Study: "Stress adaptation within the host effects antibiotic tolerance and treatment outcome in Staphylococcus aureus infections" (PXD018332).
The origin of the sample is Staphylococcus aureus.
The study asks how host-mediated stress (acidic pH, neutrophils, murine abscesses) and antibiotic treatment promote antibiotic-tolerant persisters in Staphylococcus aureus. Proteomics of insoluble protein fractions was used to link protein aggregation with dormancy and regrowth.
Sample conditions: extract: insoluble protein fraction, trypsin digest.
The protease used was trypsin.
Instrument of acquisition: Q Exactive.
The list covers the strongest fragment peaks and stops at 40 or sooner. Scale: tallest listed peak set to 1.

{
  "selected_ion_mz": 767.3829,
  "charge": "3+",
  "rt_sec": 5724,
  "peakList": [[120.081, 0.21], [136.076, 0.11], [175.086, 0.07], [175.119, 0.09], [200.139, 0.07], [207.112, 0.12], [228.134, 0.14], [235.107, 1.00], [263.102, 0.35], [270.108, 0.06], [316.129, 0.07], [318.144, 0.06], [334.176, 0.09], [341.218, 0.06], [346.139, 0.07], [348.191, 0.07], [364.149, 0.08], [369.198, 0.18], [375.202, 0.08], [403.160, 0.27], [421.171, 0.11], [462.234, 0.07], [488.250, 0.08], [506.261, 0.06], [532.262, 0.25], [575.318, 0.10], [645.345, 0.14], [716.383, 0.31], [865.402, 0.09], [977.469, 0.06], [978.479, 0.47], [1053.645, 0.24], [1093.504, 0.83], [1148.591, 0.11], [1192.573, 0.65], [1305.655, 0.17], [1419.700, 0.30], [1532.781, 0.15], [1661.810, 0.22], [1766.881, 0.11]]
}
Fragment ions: 175.12 (y1 +R); 369.20 (y3 +GH); 532.26 (y4 +Y); 645.35 (y5 +L); 716.38 (y6 +A); 978.48 (y8 +FD); 1093.50 (y9 +D); 1192.57 (y10 +V); 1305.66 (y11 +L); 1419.70 (y12 +N); 1532.78 (y13 +L); 1766.88 (y15 +SF); 263.10 (b2 +DF); 364.15 (b3 +T); 421.17 (b4 +G); 346.14 (b3-H2O); 403.16 (b4-H2O); 977.47 (b9-H2O); 235.11 (a2); 200.14 (internal LN-CO); 228.13 (internal LN); 334.18 (internal LYG); 341.22 (internal LNL); 348.19 (internal ISF); 375.20 (internal FLN); 462.23 (internal SFLN); 120.08 (imm F); 136.08 (imm Y)
Putative peptide: DFTGISFLNLVDFDALYGHR
Probability correct: 99%
Modified residues: none
Elemental formula: C107H154N26O31
Calculated monoisotopic mass: 2299.1273 Da
Neutral mass: 2299.127 Da
Stretches of unproven order: D1-F2, S6-F7, F13-D14, G18-H19